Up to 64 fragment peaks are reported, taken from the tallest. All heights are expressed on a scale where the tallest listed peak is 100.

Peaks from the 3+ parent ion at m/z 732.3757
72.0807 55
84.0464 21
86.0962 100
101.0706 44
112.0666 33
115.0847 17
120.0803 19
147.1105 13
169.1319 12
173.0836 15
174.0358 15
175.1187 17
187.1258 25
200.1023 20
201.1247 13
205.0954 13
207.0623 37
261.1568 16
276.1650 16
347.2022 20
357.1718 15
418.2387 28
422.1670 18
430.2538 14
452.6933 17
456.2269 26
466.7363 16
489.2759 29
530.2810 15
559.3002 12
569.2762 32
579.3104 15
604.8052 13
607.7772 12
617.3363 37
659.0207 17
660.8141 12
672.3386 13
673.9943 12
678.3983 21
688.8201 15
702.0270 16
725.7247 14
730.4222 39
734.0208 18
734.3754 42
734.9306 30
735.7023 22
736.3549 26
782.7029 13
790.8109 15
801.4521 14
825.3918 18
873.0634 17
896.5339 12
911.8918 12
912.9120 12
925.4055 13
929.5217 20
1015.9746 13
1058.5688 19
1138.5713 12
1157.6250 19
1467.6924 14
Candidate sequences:
* SFQASGFEAIVEQALQAAATR, probable, 90%
Mods: none; Calculated monoisotopic mass: 2194.1018 Da; From protein: Pyrroline-5-carboxylate reductase (proI, Q88CT5); Location: 242-262; Protein's organism: Pseudomonas putida; Measured neutral mass: 2194.105 Da
Interpreted peaks:
175.1187 y1
276.1650 y2
347.2022 y3
418.2387 y4
489.2759 y5
617.3363 y6
730.4222 y7
801.4521 y8
929.5217 y9
1058.5688 y10
1157.6250 y11
579.3104 y11++
925.4055 b9
72.0807 immonium V
86.0962 immonium L/I
101.0706 immonium Q
120.0803 immonium F

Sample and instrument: Source species: Pseudomonas putida KT2440. Peptides were produced with trypsin as the protease. Spectra from 6550 iFunnel Q-TOF LC/MS.